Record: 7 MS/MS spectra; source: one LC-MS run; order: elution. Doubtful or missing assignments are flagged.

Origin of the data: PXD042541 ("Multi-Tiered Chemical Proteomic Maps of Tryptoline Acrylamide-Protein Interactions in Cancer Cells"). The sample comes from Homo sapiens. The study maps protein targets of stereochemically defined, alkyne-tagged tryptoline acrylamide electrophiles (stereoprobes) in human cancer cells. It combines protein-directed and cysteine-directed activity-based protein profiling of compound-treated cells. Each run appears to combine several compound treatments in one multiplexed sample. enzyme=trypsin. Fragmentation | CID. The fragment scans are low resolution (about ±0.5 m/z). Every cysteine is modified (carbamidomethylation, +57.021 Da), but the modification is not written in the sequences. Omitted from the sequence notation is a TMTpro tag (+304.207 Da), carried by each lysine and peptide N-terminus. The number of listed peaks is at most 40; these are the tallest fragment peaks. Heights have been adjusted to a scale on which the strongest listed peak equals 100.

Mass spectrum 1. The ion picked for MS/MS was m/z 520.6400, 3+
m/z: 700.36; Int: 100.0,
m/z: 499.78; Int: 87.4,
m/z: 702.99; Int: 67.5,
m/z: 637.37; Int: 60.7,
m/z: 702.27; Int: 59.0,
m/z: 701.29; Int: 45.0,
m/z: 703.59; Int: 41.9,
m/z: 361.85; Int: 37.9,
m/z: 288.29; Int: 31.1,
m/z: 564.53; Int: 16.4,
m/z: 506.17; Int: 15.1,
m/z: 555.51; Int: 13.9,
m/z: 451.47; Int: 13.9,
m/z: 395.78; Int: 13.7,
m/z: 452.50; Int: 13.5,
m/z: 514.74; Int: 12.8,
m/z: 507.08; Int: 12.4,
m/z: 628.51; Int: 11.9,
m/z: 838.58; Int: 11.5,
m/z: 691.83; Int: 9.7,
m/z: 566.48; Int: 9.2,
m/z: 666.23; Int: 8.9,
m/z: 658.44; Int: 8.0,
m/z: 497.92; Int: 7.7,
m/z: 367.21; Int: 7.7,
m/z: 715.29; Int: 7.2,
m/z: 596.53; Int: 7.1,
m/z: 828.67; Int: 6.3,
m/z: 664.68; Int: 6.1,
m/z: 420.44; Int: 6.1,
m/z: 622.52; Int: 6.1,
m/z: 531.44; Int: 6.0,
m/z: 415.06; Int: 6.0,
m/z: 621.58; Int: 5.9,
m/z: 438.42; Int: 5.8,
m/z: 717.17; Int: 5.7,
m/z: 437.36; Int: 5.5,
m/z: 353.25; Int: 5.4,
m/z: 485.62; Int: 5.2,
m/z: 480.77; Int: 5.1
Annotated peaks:
- 451.47: y1 +K
- 566.48: y2 +D
- 395.78: y7^3
- 622.52: b3 +AFV
- 838.58: b5 +TD
- 497.92: b6^2 +R
- 555.51: b7^2 +D
- 514.74: precursor-H2O^3
Interpretation: AFVTDRDK 90%
Bond coverage: 5 of 7

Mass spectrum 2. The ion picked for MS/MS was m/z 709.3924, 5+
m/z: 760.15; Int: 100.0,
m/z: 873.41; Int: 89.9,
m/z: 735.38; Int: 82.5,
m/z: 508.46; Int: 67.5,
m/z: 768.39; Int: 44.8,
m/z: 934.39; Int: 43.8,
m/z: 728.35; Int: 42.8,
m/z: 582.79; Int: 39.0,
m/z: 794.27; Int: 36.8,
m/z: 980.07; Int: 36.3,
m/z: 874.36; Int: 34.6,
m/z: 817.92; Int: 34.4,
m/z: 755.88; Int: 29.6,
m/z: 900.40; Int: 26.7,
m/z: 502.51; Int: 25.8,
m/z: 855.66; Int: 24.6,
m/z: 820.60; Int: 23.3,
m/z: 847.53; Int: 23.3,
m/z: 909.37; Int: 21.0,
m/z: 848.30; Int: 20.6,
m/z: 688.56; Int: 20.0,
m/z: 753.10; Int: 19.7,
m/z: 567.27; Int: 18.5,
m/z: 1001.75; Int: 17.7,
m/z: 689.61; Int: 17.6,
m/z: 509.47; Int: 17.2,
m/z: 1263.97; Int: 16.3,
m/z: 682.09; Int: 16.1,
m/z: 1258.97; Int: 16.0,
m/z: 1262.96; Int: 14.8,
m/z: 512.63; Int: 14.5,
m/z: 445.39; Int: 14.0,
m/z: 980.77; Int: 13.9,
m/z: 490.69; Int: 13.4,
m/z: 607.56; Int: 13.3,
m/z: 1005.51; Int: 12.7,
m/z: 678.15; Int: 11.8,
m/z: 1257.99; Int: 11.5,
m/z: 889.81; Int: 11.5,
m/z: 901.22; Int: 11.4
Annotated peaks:
- 508.46: y2 +GK
- 607.56: y3 +V
- 873.41: y13^2
- 755.88: y15^3 +SK
- 794.27: y16^3 +D
- 817.92: y17^3 +A
- 820.60: b5
- 900.40: b11^2
- 1005.51: b13^2 +PL
- 582.79: y13^3 or b8^2
- 509.47: y2 isotope
Interpretation: AEDSICLADSKPLPHQNVTNHVGK 90%
Bond coverage: 8 of 23

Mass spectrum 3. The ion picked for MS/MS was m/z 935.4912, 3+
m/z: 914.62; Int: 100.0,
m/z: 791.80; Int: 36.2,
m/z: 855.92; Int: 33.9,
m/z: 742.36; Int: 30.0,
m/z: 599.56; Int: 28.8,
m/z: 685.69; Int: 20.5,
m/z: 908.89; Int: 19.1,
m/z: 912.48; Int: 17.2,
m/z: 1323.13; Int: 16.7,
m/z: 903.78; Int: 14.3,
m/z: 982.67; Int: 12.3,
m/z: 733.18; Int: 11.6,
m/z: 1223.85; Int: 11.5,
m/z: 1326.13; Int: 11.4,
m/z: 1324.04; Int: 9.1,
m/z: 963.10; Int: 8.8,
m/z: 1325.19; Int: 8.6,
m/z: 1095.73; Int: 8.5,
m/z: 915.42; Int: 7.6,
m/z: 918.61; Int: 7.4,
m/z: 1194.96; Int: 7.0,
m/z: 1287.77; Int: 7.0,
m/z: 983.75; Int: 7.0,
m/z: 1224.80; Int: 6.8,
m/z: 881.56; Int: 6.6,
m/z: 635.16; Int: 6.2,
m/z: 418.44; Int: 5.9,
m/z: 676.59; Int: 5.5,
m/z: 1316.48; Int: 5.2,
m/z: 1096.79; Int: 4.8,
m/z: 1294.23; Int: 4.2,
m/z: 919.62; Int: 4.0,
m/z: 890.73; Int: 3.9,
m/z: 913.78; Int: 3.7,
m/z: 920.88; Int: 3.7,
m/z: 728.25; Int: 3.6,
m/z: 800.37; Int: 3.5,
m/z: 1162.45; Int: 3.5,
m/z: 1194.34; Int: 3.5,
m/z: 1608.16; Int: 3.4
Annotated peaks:
- 418.44: y4
- 881.56: y8
- 982.67: y9 +T
- 1095.73: y10 +I
- 1223.85: y11 +Q
- 1608.16: y15
- 599.56: b5^2
- 635.16: b6^2 +A
- 685.69: b7^2 +T
- 742.36: b8^2 +L
- 791.80: b9^2 +V
- 855.92: b10^2 +Q
- 912.48: b11^2 +I
- 1194.34: b16^2
- 733.18: b8-H2O^2
- 983.75: y9 isotope
- 1096.79: y10 isotope
- 1224.80: y11 isotope
Interpretation: KACNDATLVQITSNM(+15.99)DSVGR 99%
Bond coverage: 9 of 19

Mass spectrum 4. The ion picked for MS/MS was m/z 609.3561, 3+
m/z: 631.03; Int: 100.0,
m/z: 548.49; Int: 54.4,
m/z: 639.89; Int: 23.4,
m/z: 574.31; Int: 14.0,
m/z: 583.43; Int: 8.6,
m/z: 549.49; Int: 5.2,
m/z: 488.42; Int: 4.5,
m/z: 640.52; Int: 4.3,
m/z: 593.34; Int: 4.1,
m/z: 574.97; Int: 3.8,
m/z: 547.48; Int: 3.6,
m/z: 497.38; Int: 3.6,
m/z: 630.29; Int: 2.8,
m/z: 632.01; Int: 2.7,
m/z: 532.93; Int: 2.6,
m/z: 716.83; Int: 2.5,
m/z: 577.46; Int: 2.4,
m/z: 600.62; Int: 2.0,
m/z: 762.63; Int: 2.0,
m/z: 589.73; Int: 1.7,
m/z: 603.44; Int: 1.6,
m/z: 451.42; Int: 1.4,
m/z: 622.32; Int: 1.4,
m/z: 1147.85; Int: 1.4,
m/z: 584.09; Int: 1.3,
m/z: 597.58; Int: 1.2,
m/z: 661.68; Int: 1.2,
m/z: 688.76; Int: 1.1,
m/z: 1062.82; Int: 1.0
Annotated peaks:
- 548.49: y2 +PK
- 497.38: b8^2
- 532.93: b9^2 +A
- 583.43: b10^2 +T
- 639.89: b11^2 +L
- 488.42: b8-H2O^2
- 574.31: b10-H2O^2
- 631.03: b11-H2O^2
- 549.49: y2 isotope
Interpretation: GTGSADSIATLPK 90%
Bond coverage: 4 of 12

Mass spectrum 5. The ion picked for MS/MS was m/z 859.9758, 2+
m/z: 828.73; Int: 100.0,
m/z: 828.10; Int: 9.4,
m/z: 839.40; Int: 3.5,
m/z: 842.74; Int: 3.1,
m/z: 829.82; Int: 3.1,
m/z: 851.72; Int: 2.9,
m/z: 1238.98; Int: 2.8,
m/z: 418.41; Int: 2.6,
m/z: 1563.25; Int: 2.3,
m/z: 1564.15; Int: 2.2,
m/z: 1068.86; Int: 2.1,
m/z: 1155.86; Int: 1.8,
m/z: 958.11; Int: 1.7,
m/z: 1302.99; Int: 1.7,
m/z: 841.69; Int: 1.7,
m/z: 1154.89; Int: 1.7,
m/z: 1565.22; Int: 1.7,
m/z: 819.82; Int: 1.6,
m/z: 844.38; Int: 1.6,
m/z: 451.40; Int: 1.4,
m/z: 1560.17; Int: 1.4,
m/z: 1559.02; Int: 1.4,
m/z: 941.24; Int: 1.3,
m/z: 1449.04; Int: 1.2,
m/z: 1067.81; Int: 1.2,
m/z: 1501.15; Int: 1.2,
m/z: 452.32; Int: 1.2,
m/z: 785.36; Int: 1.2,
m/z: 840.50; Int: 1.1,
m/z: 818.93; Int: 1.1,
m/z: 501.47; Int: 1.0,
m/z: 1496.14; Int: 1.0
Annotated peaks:
- 418.41: b1 +L
Interpretation: LM(+15.99)SPENTLLQPR 75%; or LFDSICNNK 5%
Another sequence also explains some of the peaks.

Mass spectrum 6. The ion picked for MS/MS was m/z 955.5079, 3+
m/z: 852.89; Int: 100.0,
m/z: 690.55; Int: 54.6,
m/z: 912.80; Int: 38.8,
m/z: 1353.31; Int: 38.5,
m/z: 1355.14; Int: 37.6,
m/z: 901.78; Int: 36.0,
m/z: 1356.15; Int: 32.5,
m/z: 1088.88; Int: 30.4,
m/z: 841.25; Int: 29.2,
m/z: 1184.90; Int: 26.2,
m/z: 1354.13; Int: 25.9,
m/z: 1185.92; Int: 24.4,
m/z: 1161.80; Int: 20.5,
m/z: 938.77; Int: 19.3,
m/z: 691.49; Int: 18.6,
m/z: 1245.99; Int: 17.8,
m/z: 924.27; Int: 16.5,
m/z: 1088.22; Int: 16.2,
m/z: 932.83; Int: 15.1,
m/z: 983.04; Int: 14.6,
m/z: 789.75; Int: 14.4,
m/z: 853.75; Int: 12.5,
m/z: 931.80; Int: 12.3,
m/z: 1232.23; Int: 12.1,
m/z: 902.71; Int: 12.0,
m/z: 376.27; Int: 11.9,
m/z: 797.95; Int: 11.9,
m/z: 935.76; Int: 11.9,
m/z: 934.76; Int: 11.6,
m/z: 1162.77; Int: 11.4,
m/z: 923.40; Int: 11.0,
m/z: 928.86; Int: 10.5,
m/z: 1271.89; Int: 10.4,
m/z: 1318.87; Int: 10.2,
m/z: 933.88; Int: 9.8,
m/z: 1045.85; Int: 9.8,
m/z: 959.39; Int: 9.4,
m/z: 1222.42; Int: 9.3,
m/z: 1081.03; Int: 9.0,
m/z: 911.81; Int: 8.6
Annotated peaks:
- 901.78: y9
- 1184.90: y11 +PW
- 1271.89: y12 +S
- 852.89: y13^2 +K
- 1088.22: y18^2
- 376.27: b1 +A
- 690.55: b4 +AQD
- 1161.80: b9
- 841.25: b11^2 +KS
- 1081.03: b15^2
- 931.80: b7-H2O
- 691.49: b4 isotope
- 902.71: y9 isotope
- 1162.77: b9 isotope
- 1185.92: y11 isotope
Interpretation: AAQDGSDPDKSPWPVSSALTAR 90%
Bond coverage: 7 of 21

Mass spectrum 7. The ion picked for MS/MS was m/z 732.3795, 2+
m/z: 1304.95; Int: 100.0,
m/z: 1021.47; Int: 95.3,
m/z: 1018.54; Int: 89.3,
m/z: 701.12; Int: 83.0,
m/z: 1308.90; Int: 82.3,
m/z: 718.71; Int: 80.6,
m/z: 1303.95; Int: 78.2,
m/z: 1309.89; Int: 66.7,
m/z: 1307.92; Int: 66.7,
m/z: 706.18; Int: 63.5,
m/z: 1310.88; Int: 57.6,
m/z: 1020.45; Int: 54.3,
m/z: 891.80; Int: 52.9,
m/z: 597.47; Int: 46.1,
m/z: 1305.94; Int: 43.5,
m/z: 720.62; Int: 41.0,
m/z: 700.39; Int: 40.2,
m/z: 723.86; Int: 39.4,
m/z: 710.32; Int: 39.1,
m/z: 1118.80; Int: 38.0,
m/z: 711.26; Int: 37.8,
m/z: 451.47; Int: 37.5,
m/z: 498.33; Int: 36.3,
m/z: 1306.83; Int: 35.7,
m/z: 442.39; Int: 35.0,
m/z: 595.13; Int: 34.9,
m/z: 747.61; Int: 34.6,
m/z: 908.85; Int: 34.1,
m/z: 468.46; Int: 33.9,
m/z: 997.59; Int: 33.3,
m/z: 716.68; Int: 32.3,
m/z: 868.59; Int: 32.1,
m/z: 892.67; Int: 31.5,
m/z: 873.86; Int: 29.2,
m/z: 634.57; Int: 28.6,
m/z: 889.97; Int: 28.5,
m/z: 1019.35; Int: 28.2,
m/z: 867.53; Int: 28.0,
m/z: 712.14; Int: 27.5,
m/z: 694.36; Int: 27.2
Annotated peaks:
- 720.62: y6
- 867.53: y7 +F
- 468.46: b1 +Y
- 597.47: b2 +E
- 891.80: b4 +FF
- 873.86: b4-H2O
- 716.68: a3
- 723.86: precursor-H2O^2
- 892.67: b4 isotope
Interpretation: YEFFPEATR 90%
Bond coverage: 4 of 8